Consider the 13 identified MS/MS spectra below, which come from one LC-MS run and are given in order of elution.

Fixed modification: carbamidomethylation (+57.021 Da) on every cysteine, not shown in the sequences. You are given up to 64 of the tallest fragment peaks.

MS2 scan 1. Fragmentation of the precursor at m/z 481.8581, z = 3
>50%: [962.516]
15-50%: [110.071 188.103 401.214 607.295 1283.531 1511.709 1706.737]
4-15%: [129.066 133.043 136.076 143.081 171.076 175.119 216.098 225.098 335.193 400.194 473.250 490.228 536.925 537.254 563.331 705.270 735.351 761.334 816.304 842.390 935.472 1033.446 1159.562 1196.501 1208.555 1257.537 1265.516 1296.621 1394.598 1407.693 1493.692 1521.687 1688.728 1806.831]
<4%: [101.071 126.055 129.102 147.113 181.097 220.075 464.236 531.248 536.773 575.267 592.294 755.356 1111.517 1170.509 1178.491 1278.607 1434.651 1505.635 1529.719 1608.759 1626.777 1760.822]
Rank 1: CSGCHSYQESTK 99%
Peaks accounted for: {"110.071": "immonium H", "1283.531": "y11+", "1196.501": "y10+", "136.076": "immonium Y", "133.043": "a1+", "842.390": "y7+", "1265.516": "y11-H2O+", "490.228": "y8++", "335.193": "y3+", "220.075": "a2+", "147.113": "y1+", "101.071": "immonium Q", "464.236": "y4+", "575.267": "y5-NH3+", "1178.491": "y10-H2O+", "755.356": "y6+", "129.102": "y1-H2O+", "592.294": "y5+"}

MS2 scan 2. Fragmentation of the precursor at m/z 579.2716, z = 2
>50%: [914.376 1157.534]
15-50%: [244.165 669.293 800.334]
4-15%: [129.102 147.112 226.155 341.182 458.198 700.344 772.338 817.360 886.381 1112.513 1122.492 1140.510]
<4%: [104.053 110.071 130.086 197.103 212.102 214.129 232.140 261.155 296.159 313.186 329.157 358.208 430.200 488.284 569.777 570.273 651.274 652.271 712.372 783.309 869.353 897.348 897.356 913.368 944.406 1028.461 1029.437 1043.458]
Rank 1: GRDEPNMNPK 99%
Peaks accounted for: {"1157.534": "parent+", "914.376": "b8+", "244.165": "y2+", "669.293": "b6+", "800.334": "b7+", "886.381": "a8+", "772.338": "a7+", "458.198": "b4+", "226.155": "y2-H2O+", "129.102": "y1-H2O+", "147.112": "y1+", "700.344": "y6+", "341.182": "y3-NH3+", "358.208": "y3+", "329.157": "b3+", "104.053": "immonium M", "197.103": "b2-NH3+", "944.406": "y8+", "214.129": "b2+", "897.356": "b8-NH3+", "652.271": "b6-NH3+", "430.200": "a4+", "212.102": "int. PN", "130.086": "y1-NH3+", "783.309": "b7-NH3+"}

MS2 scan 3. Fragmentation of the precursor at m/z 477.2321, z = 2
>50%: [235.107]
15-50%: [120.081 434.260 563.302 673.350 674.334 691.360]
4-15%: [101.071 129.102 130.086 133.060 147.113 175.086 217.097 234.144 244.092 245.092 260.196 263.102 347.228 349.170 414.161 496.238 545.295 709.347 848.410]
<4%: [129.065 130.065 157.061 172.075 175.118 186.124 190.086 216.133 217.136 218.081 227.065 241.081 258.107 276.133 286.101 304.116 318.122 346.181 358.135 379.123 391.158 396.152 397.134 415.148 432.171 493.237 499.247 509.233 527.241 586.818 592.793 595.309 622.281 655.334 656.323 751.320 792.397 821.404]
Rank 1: DFQESSIK 99%
Peaks accounted for: {"235.107": "a2+", "691.360": "y6+", "674.334": "y6-NH3+", "563.302": "y5+", "120.081": "immonium F", "673.350": "y6-H2O+", "434.260": "y4+", "147.113": "y1+", "129.102": "y1-H2O+", "263.102": "b2+", "101.071": "immonium Q", "545.295": "y5-H2O+", "347.228": "y3+", "260.196": "y2+", "130.086": "y1-NH3+", "245.092": "b2-H2O+", "258.107": "int. QE", "286.101": "int. ESS-H2O", "432.171": "int. QESS", "391.158": "b3+", "276.133": "int. FQ", "821.404": "y7-NH3+", "346.181": "y6++", "304.116": "int. ESS"}

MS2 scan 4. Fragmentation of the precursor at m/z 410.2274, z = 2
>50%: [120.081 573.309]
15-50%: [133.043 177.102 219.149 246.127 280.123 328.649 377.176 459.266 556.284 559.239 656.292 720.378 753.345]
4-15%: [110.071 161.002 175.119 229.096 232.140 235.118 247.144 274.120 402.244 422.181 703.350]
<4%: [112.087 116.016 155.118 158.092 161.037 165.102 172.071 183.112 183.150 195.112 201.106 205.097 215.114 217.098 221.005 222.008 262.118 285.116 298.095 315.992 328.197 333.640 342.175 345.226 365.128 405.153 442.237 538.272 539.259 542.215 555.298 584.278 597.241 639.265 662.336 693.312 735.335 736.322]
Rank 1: VFNGGLGR 99%
Peaks accounted for: {"120.081": "immonium F", "573.309": "y6+", "219.149": "a2+", "720.378": "y7+", "459.266": "y5+", "556.284": "y6-NH3+", "703.350": "y7-NH3+", "175.119": "y1+", "247.144": "b2+", "402.244": "y4+", "232.140": "y2+", "215.114": "y2-NH3+", "158.092": "y1-NH3+", "262.118": "int. FN", "172.071": "int. NG", "442.237": "y5-NH3+", "342.175": "int. NGGL", "345.226": "y3+", "328.197": "y3-NH3+", "112.087": "immonium R-NH3"}

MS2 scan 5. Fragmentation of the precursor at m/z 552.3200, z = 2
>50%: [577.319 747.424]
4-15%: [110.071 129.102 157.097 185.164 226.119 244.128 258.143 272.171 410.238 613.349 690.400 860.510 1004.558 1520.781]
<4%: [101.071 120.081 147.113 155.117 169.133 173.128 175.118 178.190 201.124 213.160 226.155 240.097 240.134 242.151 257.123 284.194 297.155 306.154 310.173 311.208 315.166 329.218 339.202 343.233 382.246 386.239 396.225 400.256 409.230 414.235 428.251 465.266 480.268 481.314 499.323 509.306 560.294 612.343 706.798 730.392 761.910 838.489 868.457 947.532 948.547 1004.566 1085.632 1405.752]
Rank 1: VGSLGLPAHPR 99%
Peaks accounted for: {"577.319": "y5+", "747.424": "y7+", "272.171": "y2+", "690.400": "y6+", "244.128": "b3+", "860.510": "y8+", "226.119": "b3-H2O+", "129.102": "a2+", "157.097": "b2+", "258.143": "int. GSL", "110.071": "immonium H", "315.166": "int. GSLG", "560.294": "y5-NH3+", "396.225": "b5-H2O+", "414.235": "b5+", "173.128": "int. SL-CO", "201.124": "int. SL", "175.118": "y1+", "409.230": "y3+", "947.532": "y9+", "240.134": "int. GSL-H2O", "509.306": "b6-H2O+", "339.202": "b4-H2O+", "1004.566": "y10+", "306.154": "int. PAH", "480.268": "y4+", "386.239": "a5+", "284.194": "int. LGL", "730.392": "y7-NH3+", "465.266": "b10++"}

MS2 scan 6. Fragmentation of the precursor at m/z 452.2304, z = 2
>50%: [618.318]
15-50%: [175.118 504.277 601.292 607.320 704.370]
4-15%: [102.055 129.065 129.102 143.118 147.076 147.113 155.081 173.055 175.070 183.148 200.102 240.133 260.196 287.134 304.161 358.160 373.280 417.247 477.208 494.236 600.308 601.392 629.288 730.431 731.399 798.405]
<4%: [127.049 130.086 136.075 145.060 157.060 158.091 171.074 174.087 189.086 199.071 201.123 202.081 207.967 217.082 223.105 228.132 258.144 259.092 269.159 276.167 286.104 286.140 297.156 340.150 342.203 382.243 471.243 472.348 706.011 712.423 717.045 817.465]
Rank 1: DGINSLER 99%
Peaks accounted for: {"618.318": "y5+", "504.277": "y4+", "601.292": "y5-NH3+", "175.118": "y1+", "102.055": "immonium E", "304.161": "y2+", "417.247": "y3+", "731.399": "y6+", "600.308": "b6+", "287.134": "y2-NH3+", "173.055": "b2+", "258.144": "a3+", "286.140": "b3+", "145.060": "a2+", "202.081": "int. NS", "228.132": "int. IN", "158.091": "y1-NH3+", "201.123": "int. SL", "174.087": "int. NS-CO"}

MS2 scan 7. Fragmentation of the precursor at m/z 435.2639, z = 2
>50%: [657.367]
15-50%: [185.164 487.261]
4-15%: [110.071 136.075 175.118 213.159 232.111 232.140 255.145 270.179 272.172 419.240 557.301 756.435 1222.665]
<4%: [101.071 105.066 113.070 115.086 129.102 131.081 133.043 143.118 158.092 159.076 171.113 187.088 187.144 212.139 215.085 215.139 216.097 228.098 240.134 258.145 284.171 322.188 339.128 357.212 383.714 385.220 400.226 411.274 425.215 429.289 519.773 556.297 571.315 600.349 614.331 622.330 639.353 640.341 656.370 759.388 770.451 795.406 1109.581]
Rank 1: LVGISQPR 99%
Peaks accounted for: {"657.367": "y6+", "185.164": "a2+", "487.261": "y4+", "255.145": "y2-NH3+", "756.435": "y7+", "213.159": "b2+", "272.172": "y2+", "175.118": "y1+", "270.179": "b3+", "600.349": "y5+", "143.118": "int. GI-CO", "101.071": "immonium Q", "640.341": "y6-NH3+", "171.113": "int. GI", "158.092": "y1-NH3+", "216.097": "int. SQ", "240.134": "int. GIS-H2O", "639.353": "y6-H2O+", "258.145": "int. GIS", "357.212": "int. VGIS", "400.226": "y3+"}

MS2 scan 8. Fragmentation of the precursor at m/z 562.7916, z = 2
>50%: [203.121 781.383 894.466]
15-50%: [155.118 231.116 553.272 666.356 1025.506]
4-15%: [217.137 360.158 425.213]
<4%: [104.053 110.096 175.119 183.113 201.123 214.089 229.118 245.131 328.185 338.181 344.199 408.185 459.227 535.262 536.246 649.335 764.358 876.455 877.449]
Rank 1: VMLDLQSYR 99%
Peaks accounted for: {"894.466": "y7+", "203.121": "a2+", "781.383": "y6+", "666.356": "y5+", "231.116": "b2+", "553.272": "y4+", "1025.506": "y8+", "425.213": "y3+", "217.137": "int. ML-CO", "360.158": "int. MLD", "175.119": "y1+", "104.053": "immonium M", "229.118": "int. LD", "459.227": "b4+", "536.246": "y4-NH3+", "338.181": "y2+", "764.358": "y6-NH3+", "245.131": "int. ML", "201.123": "int. LD-CO", "876.455": "y7-H2O+", "535.262": "y4-H2O+", "649.335": "y5-NH3+", "344.199": "b3+", "408.185": "y3-NH3+"}

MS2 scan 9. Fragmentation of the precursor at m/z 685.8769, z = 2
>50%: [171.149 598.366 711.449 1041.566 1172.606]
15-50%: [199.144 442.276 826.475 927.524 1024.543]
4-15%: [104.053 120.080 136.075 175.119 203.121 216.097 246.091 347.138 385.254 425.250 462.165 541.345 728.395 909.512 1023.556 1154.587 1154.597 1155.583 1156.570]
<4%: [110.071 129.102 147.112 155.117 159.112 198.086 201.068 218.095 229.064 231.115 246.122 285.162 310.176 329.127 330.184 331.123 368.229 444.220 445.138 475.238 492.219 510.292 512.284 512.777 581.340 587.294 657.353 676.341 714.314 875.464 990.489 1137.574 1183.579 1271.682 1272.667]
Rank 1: VVMNTDLGVGPIR 99%
Peaks accounted for: {"1172.606": "y11+", "1041.566": "y10+", "171.149": "a2+", "598.366": "y6+", "711.449": "y7+", "199.144": "b2+", "927.524": "y9+", "442.276": "y4+", "826.475": "y8+", "1024.543": "y10-NH3+", "246.091": "int. MN", "1155.583": "y11-NH3+", "104.053": "immonium M", "541.345": "y5+", "175.119": "y1+", "425.250": "y4-NH3+", "1023.556": "y10-H2O+", "462.165": "int. MNTD", "203.121": "int. VM-CO", "216.097": "int. NT", "909.512": "y9-H2O+", "385.254": "y3+", "347.138": "int. MNT", "1154.597": "y11-H2O+", "1271.682": "y12+", "581.340": "y6-NH3+", "512.777": "y10-NH3++", "512.284": "y10-H2O++", "330.184": "b3+", "368.229": "y3-NH3+", "331.123": "int. NTD", "198.086": "int. NT-H2O", "231.115": "int. VM", "329.127": "int. MNT-H2O", "218.095": "int. MN-CO"}

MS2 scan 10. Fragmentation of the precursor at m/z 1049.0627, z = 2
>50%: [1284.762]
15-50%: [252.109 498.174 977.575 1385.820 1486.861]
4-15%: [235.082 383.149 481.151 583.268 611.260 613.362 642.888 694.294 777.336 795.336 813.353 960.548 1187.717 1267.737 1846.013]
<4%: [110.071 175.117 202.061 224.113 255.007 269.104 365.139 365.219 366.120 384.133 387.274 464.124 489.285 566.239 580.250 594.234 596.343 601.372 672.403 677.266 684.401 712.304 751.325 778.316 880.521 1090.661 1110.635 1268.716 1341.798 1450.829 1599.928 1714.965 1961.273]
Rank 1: NHMDITTPPLPPVAPEVLR 99%
Peaks accounted for: {"1284.762": "y12+", "252.109": "b2+", "498.174": "b4+", "977.575": "y9+", "1486.861": "y14+", "1385.820": "y13+", "1187.717": "y11+", "611.260": "b5+", "383.149": "b3+", "235.082": "b2-NH3+", "694.294": "b6-H2O+", "481.151": "b4-NH3+", "795.336": "b7-H2O+", "960.548": "y9-NH3+", "1267.737": "y12-NH3+", "583.268": "a5+", "1846.013": "y17+", "642.888": "y12++", "613.362": "y5+", "813.353": "b7+", "365.139": "b3-H2O+", "1714.965": "y16+", "684.401": "y6+", "880.521": "y8+", "1599.928": "y15+", "594.234": "b5-NH3+", "712.304": "b6+", "384.133": "int. HMD", "366.120": "b3-NH3+", "175.117": "y1+", "224.113": "a2+", "110.071": "immonium H", "601.372": "int. PPLPPV", "387.274": "y3+", "365.219": "int. PPVA", "1090.661": "y10+", "489.285": "y9++", "596.343": "y5-NH3+", "269.104": "int. HM"}

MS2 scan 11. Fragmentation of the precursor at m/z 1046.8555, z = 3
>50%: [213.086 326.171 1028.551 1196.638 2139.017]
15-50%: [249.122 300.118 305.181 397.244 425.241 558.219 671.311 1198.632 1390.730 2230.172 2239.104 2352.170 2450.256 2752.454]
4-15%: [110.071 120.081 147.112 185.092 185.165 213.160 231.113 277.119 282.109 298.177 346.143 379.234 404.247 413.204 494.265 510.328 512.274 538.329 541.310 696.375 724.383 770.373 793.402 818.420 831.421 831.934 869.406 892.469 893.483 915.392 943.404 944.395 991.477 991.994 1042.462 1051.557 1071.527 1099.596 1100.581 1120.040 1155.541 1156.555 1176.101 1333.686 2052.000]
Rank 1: EFSPDLVLVSAGFDAAEGHPAPLGGYHVSAK 99%
Peaks accounted for: {"1196.638": "y12+", "1028.551": "y10+", "2139.017": "y22+", "326.171": "int. PDL", "213.086": "int. PD", "300.118": "int. SPD", "425.241": "int. PDLV", "558.219": "b5-H2O+", "2450.256": "y25+", "1390.730": "y14+", "305.181": "y3+", "249.122": "a2+", "671.311": "b6-H2O+", "110.071": "immonium H", "404.247": "y4+", "413.204": "int. SPDL", "2052.000": "y21+", "541.310": "y5+", "346.143": "b3-H2O+", "818.420": "y8+", "1176.101": "y24++", "213.160": "int. LV", "277.119": "b2+", "831.421": "y17++", "185.165": "int. LV-CO", "147.112": "y1+", "1099.596": "y11+", "379.234": "int. PAPL", "1333.686": "y13+", "282.109": "int. SPD-H2O", "120.081": "immonium F", "185.092": "int. SP", "770.373": "b7-H2O+"}

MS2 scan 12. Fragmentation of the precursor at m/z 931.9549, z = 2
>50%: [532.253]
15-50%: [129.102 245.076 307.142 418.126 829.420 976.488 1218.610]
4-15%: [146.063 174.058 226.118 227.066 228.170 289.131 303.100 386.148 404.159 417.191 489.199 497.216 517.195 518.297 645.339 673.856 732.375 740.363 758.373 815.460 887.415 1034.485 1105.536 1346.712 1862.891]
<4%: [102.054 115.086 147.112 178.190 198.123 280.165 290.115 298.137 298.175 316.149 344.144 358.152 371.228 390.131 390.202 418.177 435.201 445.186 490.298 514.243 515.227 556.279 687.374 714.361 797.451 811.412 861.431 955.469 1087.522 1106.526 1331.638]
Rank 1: (+42.01)-MEDVKLEFPSLPQCK 99%
Peaks accounted for: {"532.253": "y4+", "418.126": "b3+", "307.142": "y2+", "829.420": "y7+", "245.076": "int. ED", "129.102": "y1-H2O+", "1218.610": "y10+", "976.488": "y8+", "758.373": "b6+", "517.195": "b4+", "226.118": "int. PQ", "386.148": "int. PQC", "174.058": "b1+", "303.100": "b2+", "887.415": "b7+", "1105.536": "y9+", "1862.891": "parent+", "1346.712": "y11+", "740.363": "b6-H2O+", "645.339": "y5+", "489.199": "a4+", "146.063": "a1+", "227.066": "int. ED-H2O", "518.297": "int. KLEF", "732.375": "y6+", "228.170": "int. VK", "417.191": "y3-H2O+", "673.856": "y11++", "1034.485": "b8+", "289.131": "y2-H2O+", "435.201": "y3+", "515.227": "y4-NH3+", "514.243": "y4-H2O+", "418.177": "y3-NH3+", "1087.522": "y9-H2O+", "147.112": "y1+", "280.165": "int. PSL-H2O", "714.361": "y6-H2O+", "371.228": "int. KLE", "298.175": "int. PSL", "390.202": "int. LEF", "290.115": "y2-NH3+", "198.123": "int. PQ-CO", "102.054": "immonium E", "344.144": "int. EDV", "390.131": "a3+", "811.412": "y7-H2O+"}

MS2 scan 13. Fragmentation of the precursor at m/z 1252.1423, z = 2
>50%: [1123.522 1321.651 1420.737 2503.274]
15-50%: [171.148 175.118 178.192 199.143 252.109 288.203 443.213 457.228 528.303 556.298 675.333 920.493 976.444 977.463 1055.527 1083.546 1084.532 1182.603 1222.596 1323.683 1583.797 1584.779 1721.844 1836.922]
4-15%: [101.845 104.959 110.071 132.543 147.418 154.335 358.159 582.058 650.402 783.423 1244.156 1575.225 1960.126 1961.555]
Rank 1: VVEDLINHYVVVFSVDEEELR 99%
Peaks accounted for: {"1420.737": "y12+", "2503.274": "parent+", "1321.651": "y11+", "1123.522": "y9+", "675.333": "y5+", "443.213": "b4+", "1222.596": "y10+", "1182.603": "b10+", "1583.797": "y13+", "175.118": "y1+", "1083.546": "b9+", "556.298": "b5+", "288.203": "y2+", "457.228": "int. VEDL", "920.493": "b8+", "199.143": "b2+", "976.444": "y8+", "171.148": "a2+", "528.303": "a5+", "252.109": "int. NH", "783.423": "b7+", "358.159": "int. EDL", "110.071": "immonium H"}

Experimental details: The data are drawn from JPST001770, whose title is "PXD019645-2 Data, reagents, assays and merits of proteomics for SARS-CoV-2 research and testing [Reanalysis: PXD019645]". Enzymatic digestion was performed using trypsin. Source instrument: Orbitrap Fusion Lumos.